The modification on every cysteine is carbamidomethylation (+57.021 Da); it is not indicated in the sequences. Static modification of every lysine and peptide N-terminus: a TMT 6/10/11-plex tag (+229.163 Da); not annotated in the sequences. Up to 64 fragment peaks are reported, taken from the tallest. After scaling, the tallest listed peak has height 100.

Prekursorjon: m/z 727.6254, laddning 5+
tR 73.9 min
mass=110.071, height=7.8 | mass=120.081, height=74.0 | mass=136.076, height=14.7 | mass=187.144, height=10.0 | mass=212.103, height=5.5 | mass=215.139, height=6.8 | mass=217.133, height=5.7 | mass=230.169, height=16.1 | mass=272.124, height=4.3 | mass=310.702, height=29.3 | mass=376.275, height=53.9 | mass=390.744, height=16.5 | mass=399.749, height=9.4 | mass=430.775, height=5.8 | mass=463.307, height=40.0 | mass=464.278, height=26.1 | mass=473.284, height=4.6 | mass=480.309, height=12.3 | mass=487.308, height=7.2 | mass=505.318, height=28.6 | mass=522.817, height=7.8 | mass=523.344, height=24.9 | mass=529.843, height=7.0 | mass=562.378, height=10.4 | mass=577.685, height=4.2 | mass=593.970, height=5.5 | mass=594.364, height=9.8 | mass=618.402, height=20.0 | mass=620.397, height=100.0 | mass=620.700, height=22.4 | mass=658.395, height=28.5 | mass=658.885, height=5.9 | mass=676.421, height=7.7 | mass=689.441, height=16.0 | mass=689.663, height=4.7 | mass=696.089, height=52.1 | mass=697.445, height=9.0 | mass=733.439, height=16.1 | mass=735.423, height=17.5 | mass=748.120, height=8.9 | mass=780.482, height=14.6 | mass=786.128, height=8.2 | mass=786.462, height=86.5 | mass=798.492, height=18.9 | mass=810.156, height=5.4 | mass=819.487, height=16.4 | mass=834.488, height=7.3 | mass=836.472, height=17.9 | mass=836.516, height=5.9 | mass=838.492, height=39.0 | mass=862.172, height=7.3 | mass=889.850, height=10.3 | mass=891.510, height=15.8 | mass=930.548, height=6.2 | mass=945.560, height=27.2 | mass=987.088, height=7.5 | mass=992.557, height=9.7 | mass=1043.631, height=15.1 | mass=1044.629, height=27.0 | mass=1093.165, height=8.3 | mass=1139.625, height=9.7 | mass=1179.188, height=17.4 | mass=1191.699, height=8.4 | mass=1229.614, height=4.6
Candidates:
1. KCIVVEEGKEILVGDVGATITDPFK (99%)
Mods: only the fixed ones | Elemental formula: C153[13C]16H281N33[15N]4O47S | Calculated monoisotopic mass: 3633.0874 Da | Bond coverage: 20 of 24 | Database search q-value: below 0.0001 | From protein: Destrin (Dstn, Q9R0P5) | Taxon: Mus musculus | Neutral mass: 3633.091 Da
Assigned peaks:
imm(F) 120.081
int(TI-CO) 187.144
int(TI) 215.139
whole tag 230.169
int(VGD) 272.124
y3²⁺ 310.702
y1 376.275
b3²⁺ 430.775
b4²⁺ 480.309
y2 523.344
b5²⁺ 529.843
b9³⁺ 577.685
b6²⁺ 594.364
y3 620.397
b10³⁺ 620.700
b11³⁺ 658.395
b7²⁺ 658.885
b12³⁺ 696.089
y4 735.423
b14³⁺ 748.120
b15³⁺ 786.462
b16³⁺ 819.487
y5 836.472
b17³⁺ 838.492
b18³⁺ 862.172
b10²⁺ 930.548
b11²⁺ 987.088
b12²⁺ 1043.631
b13²⁺ 1093.165
b15²⁺ 1179.188
Probably co-isolated: SIGPLTFVFTGTGNVSK (3+, m/z 728.42): y2 463.307, b3 487.308, y3 562.378, y4 676.421, b5 697.445, y5 733.439, b6 798.492, y6 834.488, y7 891.510, b7 945.560, y8 992.557, b8 1044.629, y9 1139.625, b9 1191.699

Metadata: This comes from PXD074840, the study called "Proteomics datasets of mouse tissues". Derived from Mus musculus. Sample conditions: strain: C57BL/6N; sex: male and female mixed in TMT set. The proteins underwent trypsin digestion. For these measurements the instrument was Orbitrap Exploris 240 and fragmentation was done by HCD.